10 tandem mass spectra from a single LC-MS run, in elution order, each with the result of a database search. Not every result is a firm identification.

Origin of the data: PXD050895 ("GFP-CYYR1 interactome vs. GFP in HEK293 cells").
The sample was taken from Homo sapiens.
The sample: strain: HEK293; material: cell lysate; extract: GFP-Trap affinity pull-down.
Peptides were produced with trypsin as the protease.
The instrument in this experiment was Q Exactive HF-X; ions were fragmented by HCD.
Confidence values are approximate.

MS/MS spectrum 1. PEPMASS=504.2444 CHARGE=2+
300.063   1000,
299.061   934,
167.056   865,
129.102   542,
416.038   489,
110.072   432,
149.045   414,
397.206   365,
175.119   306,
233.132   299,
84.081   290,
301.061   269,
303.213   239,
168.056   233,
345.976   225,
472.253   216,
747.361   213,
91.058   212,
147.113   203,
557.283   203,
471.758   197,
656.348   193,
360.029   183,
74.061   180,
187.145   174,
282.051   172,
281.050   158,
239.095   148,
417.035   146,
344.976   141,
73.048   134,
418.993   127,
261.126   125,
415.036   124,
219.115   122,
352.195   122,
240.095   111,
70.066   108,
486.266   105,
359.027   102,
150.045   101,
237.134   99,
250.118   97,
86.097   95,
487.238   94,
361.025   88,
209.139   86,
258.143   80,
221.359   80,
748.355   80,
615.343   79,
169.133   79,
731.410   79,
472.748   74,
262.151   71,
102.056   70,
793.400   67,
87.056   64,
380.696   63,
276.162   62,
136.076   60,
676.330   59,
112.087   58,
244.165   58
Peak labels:
- b4-CH4SO, 397.206
- y1, 175.119
- a2, 233.132
- Imm-K-NH3, 84.081
- y2, 303.213
- y6, 747.361
- b2, 261.126
- Imm-L/I, 86.097
- Imm-E, 102.056
- y5, 676.330
- Imm-R-NH3, 112.087
ID: M(ox)LAEEDKR
ID confidence: fairly high, 90%
Formula: C40H70N12O16S
Calculated monoisotopic mass: 1006.4753 Da
Precursor mass error: -1.1 ppm
Bond coverage: 4 of 7
Protein match: Golgin subfamily A member 4 (GOLGA4, Q13439)
Location: 1162-1169
Precursor neutral mass: 1006.474 Da
Order taken from the database: M1-L2, E4-D6

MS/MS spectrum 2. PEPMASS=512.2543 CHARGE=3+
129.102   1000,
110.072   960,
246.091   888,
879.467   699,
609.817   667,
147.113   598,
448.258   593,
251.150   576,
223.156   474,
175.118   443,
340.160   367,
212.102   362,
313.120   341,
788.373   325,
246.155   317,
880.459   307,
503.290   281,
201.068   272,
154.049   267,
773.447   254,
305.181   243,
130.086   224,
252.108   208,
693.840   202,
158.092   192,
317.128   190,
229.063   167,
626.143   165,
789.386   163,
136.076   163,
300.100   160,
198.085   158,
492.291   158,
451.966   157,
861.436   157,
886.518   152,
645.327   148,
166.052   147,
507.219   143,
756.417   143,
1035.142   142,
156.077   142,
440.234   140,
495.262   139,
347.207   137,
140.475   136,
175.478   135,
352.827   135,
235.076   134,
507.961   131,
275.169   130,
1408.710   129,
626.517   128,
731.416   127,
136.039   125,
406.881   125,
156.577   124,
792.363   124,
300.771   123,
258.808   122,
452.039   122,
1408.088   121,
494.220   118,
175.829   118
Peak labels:
- y1-H2O, 129.102
- Imm-H, 110.072
- b2, 246.091
- y8, 879.467
- y11 2+, 609.817
- y1, 147.113
- internal PNQ, 340.160
- y3, 305.181
- y1-NH3, 130.086
- y13-NH3 2+, 693.840
- b3, 317.128
- b2-NH3, 229.063
- b3-NH3, 300.100
- y12 2+, 645.327
- y8 2+, 440.234
- y9-H2O 2+, 495.262
- y11 3+, 406.881
- b9 2+, 494.220
ID: MNAPNQPPHKDTGK
ID confidence: fairly high, 90%
Formula: C64H103N21O21S
Calculated monoisotopic mass: 1533.7358 Da
Precursor mass error: +3.4 ppm
Bond coverage: 6 of 13
Protein match: Mitogen-activated protein kinase kinase kinase 4 (MAP3K4, Q9Y6R4)
Location: 117-130
Precursor neutral mass: 1533.741 Da
Order taken from the database: M1-N2, P4-Q6, P7-H9, K10-D11, T12-G13

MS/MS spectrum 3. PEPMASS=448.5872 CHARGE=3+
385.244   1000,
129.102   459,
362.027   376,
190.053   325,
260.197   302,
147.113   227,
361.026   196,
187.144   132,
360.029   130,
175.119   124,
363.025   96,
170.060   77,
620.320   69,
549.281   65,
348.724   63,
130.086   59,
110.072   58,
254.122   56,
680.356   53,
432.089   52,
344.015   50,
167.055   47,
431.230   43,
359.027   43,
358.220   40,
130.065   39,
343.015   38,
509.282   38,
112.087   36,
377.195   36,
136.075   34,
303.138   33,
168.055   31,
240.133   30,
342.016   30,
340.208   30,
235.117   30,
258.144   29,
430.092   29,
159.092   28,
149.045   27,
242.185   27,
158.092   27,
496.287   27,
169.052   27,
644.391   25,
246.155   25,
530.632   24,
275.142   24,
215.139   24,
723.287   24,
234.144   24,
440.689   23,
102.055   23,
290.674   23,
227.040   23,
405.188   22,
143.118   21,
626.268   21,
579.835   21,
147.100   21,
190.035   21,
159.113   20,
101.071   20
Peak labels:
- y1, 175.119
- y6, 620.320
- y5, 549.281
- y9 2+, 431.230
- Imm-R-NH3, 112.087
- y3, 377.195
- b2-H2O, 240.133
- b2, 258.144
- y1-NH3, 158.092
- y2, 246.155
- y5 2+, 275.142
- Imm-E, 102.055
ID: KEKPAAVATAMAR
ID confidence: fairly high, 90%
Formula: C57H102N18O17S
Calculated monoisotopic mass: 1342.7391 Da
Precursor mass error: +0.5 ppm
Bond coverage: 7 of 12
Protein match: Fanconi anemia group I protein (FANCI, Q9NVI1)
Location: 1230-1242
Precursor neutral mass: 1342.740 Da
Order taken from the database: K1-E2, K3-P4, A5-V7, T9-A10

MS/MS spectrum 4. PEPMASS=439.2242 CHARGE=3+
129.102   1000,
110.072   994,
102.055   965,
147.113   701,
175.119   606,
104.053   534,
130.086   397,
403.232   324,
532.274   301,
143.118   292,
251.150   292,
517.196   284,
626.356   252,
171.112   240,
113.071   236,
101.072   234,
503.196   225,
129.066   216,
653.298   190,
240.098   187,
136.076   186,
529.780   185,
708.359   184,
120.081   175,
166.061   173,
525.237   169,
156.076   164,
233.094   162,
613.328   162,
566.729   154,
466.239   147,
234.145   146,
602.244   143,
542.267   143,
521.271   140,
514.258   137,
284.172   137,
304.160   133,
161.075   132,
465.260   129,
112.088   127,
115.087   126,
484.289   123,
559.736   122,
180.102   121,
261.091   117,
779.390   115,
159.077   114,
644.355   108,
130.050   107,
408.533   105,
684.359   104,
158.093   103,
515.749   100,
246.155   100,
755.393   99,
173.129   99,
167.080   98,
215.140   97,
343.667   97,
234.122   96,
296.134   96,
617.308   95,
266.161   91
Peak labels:
- a1, 102.055
- y1, 175.119
- y3, 403.232
- y4, 532.274
- Imm-Q, 101.072
- b5-H2O, 653.298
- b2-H2O, 240.098
- y8 2+, 529.780
- b4-H2O, 525.237
- internal QERQ, 542.267
- y8-NH3 2+, 521.271
- y4-H2O, 514.258
- y2, 304.160
- y7 2+, 465.260
- Imm-R-NH3, 112.088
- y1-NH3, 158.093
- y6-H2O, 755.393
ID: EQERQLEVER
ID confidence: high, 99%
Formula: C53H90N18O21
Calculated monoisotopic mass: 1314.6528 Da
Precursor mass error: -1.5 ppm
Bond coverage: 6 of 9
Protein match: Tubulin-specific chaperone C (TBCC, Q15814)
Location: 33-42
Precursor neutral mass: 1314.651 Da
Order taken from the database: E1-Q2, R4-L6

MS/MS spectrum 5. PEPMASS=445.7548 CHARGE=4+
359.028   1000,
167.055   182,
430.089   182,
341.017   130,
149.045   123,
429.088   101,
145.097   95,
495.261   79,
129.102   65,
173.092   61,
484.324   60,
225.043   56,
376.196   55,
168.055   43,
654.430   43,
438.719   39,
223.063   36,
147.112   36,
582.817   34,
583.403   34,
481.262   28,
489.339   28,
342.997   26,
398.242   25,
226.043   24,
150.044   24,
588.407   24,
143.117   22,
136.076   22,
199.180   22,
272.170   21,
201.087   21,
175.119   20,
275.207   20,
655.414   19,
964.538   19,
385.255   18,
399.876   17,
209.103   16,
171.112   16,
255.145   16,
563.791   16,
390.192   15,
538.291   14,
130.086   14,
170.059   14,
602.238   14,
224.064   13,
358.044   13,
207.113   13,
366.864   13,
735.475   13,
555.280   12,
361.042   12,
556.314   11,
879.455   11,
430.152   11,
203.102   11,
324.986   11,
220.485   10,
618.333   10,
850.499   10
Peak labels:
- b9 2+, 495.261
- y4, 484.324
- b10 3+, 376.196
- y6, 654.430
- b8 2+, 438.719
- y2, 272.170
- y1, 175.119
- y3, 385.255
- b11 3+, 399.876
- b2, 209.103
- y2-NH3, 255.145
- b10 2+, 563.791
- b7 2+, 390.192
- b10-NH3 2+, 555.280
ID: HAEGRVEPIHAVVLPR
ID confidence: fairly high, 90%
Formula: C79H130N26O21
Calculated monoisotopic mass: 1778.9904 Da
Precursor mass error: -0.2 ppm
Bond coverage: 10 of 15
Protein match: Zinc finger CCCH-type with G patch domain-containing protein (ZGPAT, Q8N5A5)
Location: 355-370
Precursor neutral mass: 1778.990 Da
Order taken from the database: H1-A2, E3-E7
Probable co-eluting peptide: TAAENDFVTLKK (3+), giving y1 147.112, b2 173.092, y2 275.207, y4 489.339, y5 588.407, b6 602.238, y6 735.475, y7 850.499

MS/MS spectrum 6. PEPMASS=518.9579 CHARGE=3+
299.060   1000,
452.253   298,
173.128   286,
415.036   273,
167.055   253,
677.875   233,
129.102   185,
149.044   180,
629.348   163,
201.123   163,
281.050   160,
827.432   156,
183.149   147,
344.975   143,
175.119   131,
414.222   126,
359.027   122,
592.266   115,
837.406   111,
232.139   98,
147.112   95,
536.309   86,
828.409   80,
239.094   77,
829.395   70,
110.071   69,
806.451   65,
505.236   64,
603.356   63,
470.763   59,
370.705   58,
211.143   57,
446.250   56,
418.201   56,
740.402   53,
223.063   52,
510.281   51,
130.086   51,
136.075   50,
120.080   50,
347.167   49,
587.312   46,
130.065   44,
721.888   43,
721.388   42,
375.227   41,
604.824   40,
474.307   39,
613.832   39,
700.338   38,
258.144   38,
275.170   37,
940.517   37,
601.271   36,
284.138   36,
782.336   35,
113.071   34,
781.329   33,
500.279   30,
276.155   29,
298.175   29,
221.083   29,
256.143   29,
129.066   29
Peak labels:
- y11 3+, 452.253
- a2, 173.128
- y11 2+, 677.875
- y1-H2O, 129.102
- y10 2+, 629.348
- b2, 201.123
- y1, 147.112
- y9 2+, 536.309
- y8-H2O 2+, 470.763
- y1-NH3, 130.086
- y12 2+ isotope, 721.888
- y12 2+, 721.388
- y3, 375.227
- y2-H2O, 258.144
- y8-H2O, 940.517
- y2, 276.155
- b3, 298.175
ID: LSPWIRPDSKVEK
ID confidence: high, 99%
Formula: C71H115N19O20
Calculated monoisotopic mass: 1553.8566 Da
Precursor mass error: -3.0 ppm
Bond coverage: 7 of 12
Protein match: Protein arginine N-methyltransferase 5 (PRMT5, O14744)
Location: 86-98
Precursor neutral mass: 1553.852 Da
Order taken from the database: I5-K10

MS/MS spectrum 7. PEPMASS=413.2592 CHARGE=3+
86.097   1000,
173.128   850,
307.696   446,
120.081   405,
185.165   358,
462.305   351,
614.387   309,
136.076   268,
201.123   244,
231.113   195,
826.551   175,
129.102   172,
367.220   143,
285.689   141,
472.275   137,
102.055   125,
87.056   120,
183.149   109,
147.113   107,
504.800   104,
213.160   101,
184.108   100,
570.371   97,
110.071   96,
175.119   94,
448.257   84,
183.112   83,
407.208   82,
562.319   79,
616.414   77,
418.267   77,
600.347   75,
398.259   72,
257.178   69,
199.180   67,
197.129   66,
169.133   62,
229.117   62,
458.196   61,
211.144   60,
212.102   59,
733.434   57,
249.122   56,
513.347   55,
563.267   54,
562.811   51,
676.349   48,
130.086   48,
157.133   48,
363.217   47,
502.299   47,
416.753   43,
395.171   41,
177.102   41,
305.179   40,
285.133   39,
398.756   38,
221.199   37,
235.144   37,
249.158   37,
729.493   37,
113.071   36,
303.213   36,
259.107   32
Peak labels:
- Imm-L/I, 86.097
- a2, 173.128
- y8 2+, 462.305
- b2, 201.123
- y7, 826.551
- y1-H2O, 129.102
- Imm-N, 87.056
- y1, 147.113
- b2-H2O, 183.112
- y5, 616.414
- y1-NH3, 130.086
- y6, 729.493
- y2, 303.213
ID: SLNPPLTIVRK
ID confidence: high, 99%
Formula: C56H100N16O15
Calculated monoisotopic mass: 1236.7554 Da
Precursor mass error: +0.3 ppm
Bond coverage: 7 of 10
Protein match: E3 ubiquitin-protein ligase TRIP12 (TRIP12, Q14669)
Location: 1931-1941
Precursor neutral mass: 1236.756 Da
Order taken from the database: S1-L2, T7-V9

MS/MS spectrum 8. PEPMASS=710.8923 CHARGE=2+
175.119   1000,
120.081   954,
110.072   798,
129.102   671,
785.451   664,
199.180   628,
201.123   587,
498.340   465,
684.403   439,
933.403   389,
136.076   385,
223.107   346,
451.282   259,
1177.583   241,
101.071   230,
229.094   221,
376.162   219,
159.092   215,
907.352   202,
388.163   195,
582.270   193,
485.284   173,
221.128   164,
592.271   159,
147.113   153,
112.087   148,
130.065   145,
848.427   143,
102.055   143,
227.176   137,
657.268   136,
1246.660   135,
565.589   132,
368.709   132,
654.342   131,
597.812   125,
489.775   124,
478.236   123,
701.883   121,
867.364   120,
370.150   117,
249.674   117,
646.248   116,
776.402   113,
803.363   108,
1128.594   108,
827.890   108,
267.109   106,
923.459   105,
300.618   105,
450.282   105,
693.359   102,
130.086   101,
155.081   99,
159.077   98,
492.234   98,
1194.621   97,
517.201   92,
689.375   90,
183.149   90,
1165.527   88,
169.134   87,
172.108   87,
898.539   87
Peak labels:
- y1, 175.119
- a2, 199.180
- Imm-Y, 136.076
- y9-NH3, 1177.583
- Imm-R-NH3, 112.087
- b7, 848.427
- Imm-E, 102.055
- b2, 227.176
- b10, 1246.660
- y5 2+, 368.709
- y10 2+, 654.342
- y9 2+, 597.812
- y7 2+, 489.775
- parent-H2O 2+, 701.883
- y9, 1194.621
ID: LISEIEYRLER
ID confidence: high, 98%
Formula: C63H105N17O20
Calculated monoisotopic mass: 1419.7722 Da
Precursor mass error: -1.5 ppm
Bond coverage: 6 of 10
Protein match: Palladin (PALLD, Q8WX93)
Location: 968-978
Precursor neutral mass: 1419.770 Da
Order taken from the database: S3-E4, I5-E6, R8-E10
Probable co-eluting peptide: SYHEEFNPPKEPMKDDITGEPLIR (4+), giving b3 388.163, y4 498.340, b4 517.201, b5 646.248, y6 684.403, y7 785.451, y8 898.539, y10 1128.594

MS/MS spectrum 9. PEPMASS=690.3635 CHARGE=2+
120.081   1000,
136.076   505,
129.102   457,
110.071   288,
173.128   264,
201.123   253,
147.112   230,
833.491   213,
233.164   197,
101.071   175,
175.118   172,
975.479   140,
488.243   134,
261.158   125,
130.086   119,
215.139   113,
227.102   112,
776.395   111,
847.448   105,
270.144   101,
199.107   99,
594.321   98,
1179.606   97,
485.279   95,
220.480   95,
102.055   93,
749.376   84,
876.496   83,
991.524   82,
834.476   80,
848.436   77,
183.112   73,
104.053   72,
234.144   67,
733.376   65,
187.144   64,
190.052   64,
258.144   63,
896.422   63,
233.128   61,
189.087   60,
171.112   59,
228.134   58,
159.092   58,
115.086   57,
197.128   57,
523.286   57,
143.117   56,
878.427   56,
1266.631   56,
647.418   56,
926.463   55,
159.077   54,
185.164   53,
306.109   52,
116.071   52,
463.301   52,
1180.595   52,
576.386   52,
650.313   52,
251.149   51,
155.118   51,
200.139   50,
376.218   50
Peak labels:
- y1-H2O, 129.102
- a2, 173.128
- b2, 201.123
- y1, 147.112
- y1-NH3, 130.086
- b3-H2O, 270.144
- y11, 1179.606
- Imm-E, 102.055
- y8, 876.496
- y9, 991.524
- b2-H2O, 183.112
- y2, 234.144
- y12, 1266.631
ID: LSSTDSLESLLSK
ID confidence: high, 99%
Formula: C58H102N14O24
Calculated monoisotopic mass: 1378.7191 Da
Precursor mass error: -4.8 ppm
Bond coverage: 6 of 12
Protein match: Isoform 2 of HBS1-like protein (HBS1L, Q9Y450-2)
Location: 244-256
Precursor neutral mass: 1378.712 Da
Order taken from the database: S3-T4, S6-L11

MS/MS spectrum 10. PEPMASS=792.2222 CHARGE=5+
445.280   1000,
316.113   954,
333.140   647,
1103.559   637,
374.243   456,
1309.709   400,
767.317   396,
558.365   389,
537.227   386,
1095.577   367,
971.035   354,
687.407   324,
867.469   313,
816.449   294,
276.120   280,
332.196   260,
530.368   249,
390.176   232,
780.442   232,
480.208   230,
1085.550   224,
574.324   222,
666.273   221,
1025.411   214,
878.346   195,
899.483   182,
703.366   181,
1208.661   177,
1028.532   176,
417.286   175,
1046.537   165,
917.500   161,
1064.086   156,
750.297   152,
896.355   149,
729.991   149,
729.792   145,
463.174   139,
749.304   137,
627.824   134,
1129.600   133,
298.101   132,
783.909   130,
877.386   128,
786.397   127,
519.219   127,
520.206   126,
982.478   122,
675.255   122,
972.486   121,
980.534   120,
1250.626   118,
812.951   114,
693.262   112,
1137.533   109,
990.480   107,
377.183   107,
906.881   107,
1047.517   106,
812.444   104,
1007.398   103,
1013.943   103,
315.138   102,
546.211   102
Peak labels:
- y17 2+, 971.035
- b19-H2O 2+, 1028.532
- y19 2+, 1064.086
- y20 2+, 1129.600
- y14 2+ isotope, 812.951
- y14 2+, 812.444
ID: GWAPVFLDREQSISLMSVGFLLEKPDEAVVWRGPK
ID confidence: low, 60%
Next best: something unlisted, low, 40%
Precursor neutral mass: 3956.075 Da
Probable co-eluting peptide: LLFAIEETEGFGQE (2+), giving y2 276.120, y3 333.140, b3 374.243, b4 445.280, y4 480.208, y5 537.227, b5 558.365, y6 666.273, b6 687.407, y7 767.317, b7 816.449, b8 917.500, y9 1025.411, b9 1046.537, b10 1103.559, b11 1250.626